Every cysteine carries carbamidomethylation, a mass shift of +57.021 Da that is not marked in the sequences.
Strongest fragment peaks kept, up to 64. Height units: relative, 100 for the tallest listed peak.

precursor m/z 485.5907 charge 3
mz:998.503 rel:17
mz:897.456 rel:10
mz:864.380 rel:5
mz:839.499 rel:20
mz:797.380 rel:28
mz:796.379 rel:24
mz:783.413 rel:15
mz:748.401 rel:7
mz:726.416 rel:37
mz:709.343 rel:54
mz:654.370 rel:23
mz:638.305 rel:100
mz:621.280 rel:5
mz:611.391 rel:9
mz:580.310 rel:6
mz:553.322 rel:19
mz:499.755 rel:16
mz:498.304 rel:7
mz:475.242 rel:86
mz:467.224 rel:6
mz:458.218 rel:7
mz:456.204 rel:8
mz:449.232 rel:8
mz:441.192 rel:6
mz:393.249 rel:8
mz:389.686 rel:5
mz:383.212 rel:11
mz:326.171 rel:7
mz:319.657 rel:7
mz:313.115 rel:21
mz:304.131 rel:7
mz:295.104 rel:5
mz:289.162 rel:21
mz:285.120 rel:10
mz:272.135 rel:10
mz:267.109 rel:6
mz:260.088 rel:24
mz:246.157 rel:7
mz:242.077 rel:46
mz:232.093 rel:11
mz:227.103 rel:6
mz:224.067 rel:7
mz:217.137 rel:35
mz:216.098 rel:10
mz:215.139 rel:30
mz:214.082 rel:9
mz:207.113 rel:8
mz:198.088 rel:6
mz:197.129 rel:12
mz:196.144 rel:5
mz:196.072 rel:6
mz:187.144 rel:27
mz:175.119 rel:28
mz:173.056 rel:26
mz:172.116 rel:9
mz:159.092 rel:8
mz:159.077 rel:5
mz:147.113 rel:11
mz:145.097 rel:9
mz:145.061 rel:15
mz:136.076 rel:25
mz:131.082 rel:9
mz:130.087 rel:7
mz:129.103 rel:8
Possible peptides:
- ELTITNETGLHAR (0.99)
Molecular formula: C61H103N19O22
Error: -1.5 ppm
Matched intensity: 18%
Bond coverage: 8 of 12
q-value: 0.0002
Source protein: Phosphocarrier protein HPr (Moth_0015, Q2RMI4)
Organism: Moorella thermoacetica
Precursor neutral mass: 1453.750 Da
Assignments:
y1 175.119
a2 215.139
y2 246.157
b3-18 326.171
y3 383.212
y8^2+ 449.232
y9^2+ 499.755
y5 553.322
y6 654.370
y7 783.413
y8 897.456
y9 998.503

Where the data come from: Material from Moorella thermoacetica ATCC 39073 was analysed. Conditions of this sample: strain: ATCC 39073. Enzymatic digestion was performed using trypsin. Tandem mass spectra were obtained on Orbitrap Fusion Lumos by means of HCD fragmentation.